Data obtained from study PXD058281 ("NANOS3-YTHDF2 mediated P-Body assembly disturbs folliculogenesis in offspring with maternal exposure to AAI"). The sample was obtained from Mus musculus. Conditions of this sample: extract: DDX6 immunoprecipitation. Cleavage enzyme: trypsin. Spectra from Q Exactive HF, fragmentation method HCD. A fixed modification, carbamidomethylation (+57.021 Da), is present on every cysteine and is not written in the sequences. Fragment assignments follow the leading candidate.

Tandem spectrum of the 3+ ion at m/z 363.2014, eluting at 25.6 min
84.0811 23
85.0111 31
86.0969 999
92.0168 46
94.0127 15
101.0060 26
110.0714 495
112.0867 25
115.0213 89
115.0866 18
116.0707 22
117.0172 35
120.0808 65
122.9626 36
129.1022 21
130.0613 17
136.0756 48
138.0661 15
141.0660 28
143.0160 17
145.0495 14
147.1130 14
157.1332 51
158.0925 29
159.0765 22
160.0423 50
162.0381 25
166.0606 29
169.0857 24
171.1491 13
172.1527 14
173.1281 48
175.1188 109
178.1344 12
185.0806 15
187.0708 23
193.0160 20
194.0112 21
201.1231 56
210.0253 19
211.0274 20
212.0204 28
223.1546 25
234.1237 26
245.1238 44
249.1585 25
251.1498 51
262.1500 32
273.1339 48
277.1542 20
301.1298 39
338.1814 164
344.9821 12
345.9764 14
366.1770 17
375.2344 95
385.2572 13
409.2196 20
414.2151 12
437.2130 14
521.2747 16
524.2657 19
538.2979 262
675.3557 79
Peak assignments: y1 +R (175.12), y2 +S (262.15), y3 +L (375.23), y4 +Y (538.30), y5 +H (675.36), y5++ (338.18), y1-NH3 (158.09), y2-NH3 (245.12), y4-NH3 (521.27), a2 (157.13), int(AD-CO) (159.08), int(LS-CO) (173.13), int(AD) (187.07), int(LS) (201.12), int(LH-CO) (223.15), int(YL-CO) (249.16), int(LH) (251.15), int(HY-CO) (273.13), int(YL) (277.15), int(HY) (301.13), int(DLH) (366.18), int(LHY) (414.22), int(ADLH) (437.21), imm(L/I) (86.10), imm(H) (110.07), imm(R-NH3) (112.09), imm(Y) (136.08)
Match: LADLHYLSR (high, 99%)
Mods: none; Chemical formula: C49H78N14O14; Monoisotopic mass: 1086.5822 Da; Explained intensity: 75%; Backbone bonds with an ion: 5 of 8; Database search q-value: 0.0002; Source protein: Receptor-interacting serine/threonine-protein kinase 2 (Ripk2, P58801); Location: 18-26; Taxon: Mus musculus; Measured neutral mass: 1086.582 Da; Order taken from the database: L1-L4